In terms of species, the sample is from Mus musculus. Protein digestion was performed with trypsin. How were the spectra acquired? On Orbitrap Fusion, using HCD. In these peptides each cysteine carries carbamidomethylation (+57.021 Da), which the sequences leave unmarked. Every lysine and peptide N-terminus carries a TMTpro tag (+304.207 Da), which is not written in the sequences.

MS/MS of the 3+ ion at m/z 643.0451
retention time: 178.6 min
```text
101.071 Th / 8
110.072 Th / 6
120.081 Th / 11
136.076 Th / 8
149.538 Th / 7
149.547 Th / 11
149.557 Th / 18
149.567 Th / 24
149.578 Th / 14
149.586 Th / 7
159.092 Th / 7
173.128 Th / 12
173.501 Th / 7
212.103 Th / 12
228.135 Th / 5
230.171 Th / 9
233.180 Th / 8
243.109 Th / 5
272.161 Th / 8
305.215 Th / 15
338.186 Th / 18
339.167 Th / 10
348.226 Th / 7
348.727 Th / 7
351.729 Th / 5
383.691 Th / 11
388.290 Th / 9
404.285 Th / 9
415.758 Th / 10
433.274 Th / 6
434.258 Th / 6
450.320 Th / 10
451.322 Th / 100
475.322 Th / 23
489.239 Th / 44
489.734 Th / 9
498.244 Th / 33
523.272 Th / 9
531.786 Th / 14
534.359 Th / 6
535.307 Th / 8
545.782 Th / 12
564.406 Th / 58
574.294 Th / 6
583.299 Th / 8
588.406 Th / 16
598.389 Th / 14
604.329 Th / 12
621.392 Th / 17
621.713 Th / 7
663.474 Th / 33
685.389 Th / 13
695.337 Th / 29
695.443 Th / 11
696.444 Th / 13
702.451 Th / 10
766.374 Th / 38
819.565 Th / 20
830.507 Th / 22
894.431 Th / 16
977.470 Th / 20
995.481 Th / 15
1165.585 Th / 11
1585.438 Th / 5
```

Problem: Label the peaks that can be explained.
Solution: {"y1": 451.322, "y2": 564.406, "y3": 663.474, "y5": 819.565, "b1": 434.258, "b2": 535.307, "b3": 695.337, "b4": 766.374, "b5": 894.431, "b6": 995.481, "b8": 1165.585, "b6-H2O": 977.470, "internal TLG": 272.161, "Q immonium": 101.071, "intact tag": 305.215}

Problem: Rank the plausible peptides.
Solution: ETCAQTLGVVLK (confidence 99%)

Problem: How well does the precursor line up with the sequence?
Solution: The computed m/z is 643.0441; the error is therefore +1.5 ppm.